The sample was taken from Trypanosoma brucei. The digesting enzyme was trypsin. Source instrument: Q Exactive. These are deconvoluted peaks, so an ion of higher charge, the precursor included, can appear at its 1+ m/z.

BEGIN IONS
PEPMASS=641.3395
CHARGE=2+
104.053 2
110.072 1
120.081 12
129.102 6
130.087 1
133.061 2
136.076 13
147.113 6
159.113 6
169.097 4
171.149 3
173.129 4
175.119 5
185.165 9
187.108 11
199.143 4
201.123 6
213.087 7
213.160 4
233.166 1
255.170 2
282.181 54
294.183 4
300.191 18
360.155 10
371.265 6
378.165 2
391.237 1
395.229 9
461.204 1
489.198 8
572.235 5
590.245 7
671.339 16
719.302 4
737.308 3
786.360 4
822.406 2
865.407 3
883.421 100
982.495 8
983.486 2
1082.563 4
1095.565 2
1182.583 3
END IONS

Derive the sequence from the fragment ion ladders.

The precursor, m/z 641.3395 with charge state 2+, has neutral mass 1280.664 Da.

Starting from water plus a proton (19.018), the y series reads from the C-terminus:
y1 147.113: +128.095 = K
y2 294.183: +147.070 = F
y3 395.229: +101.046 = T
y5 671.339: +276.110 = tentatively E + F, order unknown
y6 786.360: +115.021 = D
y7 883.421: +97.061 = P
y8 982.495: +99.074 = V
y9 1095.565: +113.070 = L/I
Going from the last y ion to the whole peptide (MH+): 186.11 = tentatively S + V, order unknown

We read the b series from the N-terminus, starting from a proton (1.007):
b2 187.108: +186.101 = tentatively S + V, order unknown
b3 300.191: +113.083 = L/I

These singly charged ions give only part of the sequence: <gap 186.101>LVPD<gap 276.110>TFK. Any L could be I.

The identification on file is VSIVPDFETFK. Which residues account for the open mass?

VS accounts for the 186.101 gap (calc. 186.100).
FE accounts for the 276.110 gap (calc. 276.111).
Whole peptide: calculated 1280.665 Da, measured 1280.664.

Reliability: high, 99%
Ions assigned:
y1 +K: 147.113
y2 +F: 294.183
y3 +T: 395.229
y5 +FE: 671.339
y6 +D: 786.360
y7 +P: 883.421
y8 +V: 982.495
y9 +I: 1095.565
b2 +VS: 187.108
b3 +I: 300.191
y1-H2O: 129.102
y1-NH3: 130.087
y7-H2O: 865.407
b2-H2O: 169.097
b3-H2O: 282.181
a2: 159.113
internal SI-CO: 173.129
internal IV-CO: 185.165
internal SI: 201.123
internal PD: 213.087
internal IV: 213.160
internal PDF: 360.155
internal FET: 378.165
internal PDFE: 489.198
internal PDFET: 590.245
internal PDFETF: 737.308
Imm-F: 120.081